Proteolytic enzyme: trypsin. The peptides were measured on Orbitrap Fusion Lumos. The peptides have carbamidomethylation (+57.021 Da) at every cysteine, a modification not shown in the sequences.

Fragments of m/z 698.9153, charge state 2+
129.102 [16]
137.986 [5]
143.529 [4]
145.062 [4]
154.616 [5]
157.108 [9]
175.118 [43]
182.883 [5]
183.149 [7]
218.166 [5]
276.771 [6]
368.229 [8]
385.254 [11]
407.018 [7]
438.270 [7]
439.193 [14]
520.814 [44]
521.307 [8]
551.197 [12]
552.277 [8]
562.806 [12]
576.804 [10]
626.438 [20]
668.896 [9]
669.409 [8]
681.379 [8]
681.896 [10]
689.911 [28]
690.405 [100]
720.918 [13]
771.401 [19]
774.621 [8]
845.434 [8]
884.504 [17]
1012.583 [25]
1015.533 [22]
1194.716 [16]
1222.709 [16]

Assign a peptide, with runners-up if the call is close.
KLDREEIKPIR (99%)

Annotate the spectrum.
175.118 [y1 +R]; 385.254 [y3 +PI]; 626.438 [y5 +IK]; 884.504 [y7 +EE]; 520.814 [y8(2+) +R]; 771.401 [b6]; 1012.583 [b8 +IK]; 1222.709 [b10 +PI]; 157.108 [y1-18]; 368.229 [y3-17]; 1194.716 [a10]; 689.911 [precursor-18(2+)]; 690.405 [precursor-17(2+)]

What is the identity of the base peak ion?
Assignment for m/z 690.405: precursor-17(2+), i.e. the whole peptide after loss of ammonia.

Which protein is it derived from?
Carnitine O-palmitoyltransferase 1, liver isoform (CPT1A, P50416), residues 285 to 295.

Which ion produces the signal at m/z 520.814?
The ion at m/z 520.814 is y8(2+), corresponding to the last 8 residues (REEIKPIR), charge 2+.